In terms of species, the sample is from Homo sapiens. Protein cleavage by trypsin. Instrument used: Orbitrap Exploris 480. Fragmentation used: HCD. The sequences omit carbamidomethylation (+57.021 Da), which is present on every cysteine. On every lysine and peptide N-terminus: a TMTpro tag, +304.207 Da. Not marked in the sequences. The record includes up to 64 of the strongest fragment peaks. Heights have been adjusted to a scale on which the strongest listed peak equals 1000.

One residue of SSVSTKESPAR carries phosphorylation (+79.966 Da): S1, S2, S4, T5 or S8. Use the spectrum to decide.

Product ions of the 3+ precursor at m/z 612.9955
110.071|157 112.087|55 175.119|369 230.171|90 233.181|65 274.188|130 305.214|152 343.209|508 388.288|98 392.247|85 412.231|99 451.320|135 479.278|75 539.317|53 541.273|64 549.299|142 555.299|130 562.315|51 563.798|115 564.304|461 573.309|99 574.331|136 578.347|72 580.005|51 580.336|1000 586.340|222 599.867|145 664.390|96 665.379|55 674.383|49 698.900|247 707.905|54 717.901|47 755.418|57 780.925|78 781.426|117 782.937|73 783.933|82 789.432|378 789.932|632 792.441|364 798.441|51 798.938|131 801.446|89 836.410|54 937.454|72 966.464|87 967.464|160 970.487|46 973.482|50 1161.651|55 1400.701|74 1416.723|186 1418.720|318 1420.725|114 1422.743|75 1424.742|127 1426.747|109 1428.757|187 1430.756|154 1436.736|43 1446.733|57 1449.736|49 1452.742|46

Assigned site S8: SSVSTKES[Phospho]PAR. Supporting ion data: b6^2 at 599.867 and b7^2 at 664.390. Fit: S8, not T5. The ions b6^2 at 599.867, b7^2 at 664.390 and b4 at 665.379 fit S8 and not S4. Compatible with b2 at 479.278, b6^2 at 599.867 and b7^2 at 664.390: S8. Not compatible: S2.

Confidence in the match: high
Annotated peaks: 580.336: prec-H3PO4^3, 343.209: y3, 175.119: y1, 698.900: b8-H3PO4^2, 305.214: whole tag, 599.867: b6^2, 412.231: y4-H3PO4, 664.390: b7^2, 392.247: b1, 479.278: b2, 578.347: b3, 541.273: y5-H3PO4, 665.379: b4, 112.087: immonium R-NH3, 1161.651: y8-H3PO4, 674.383: y10-H3PO4^2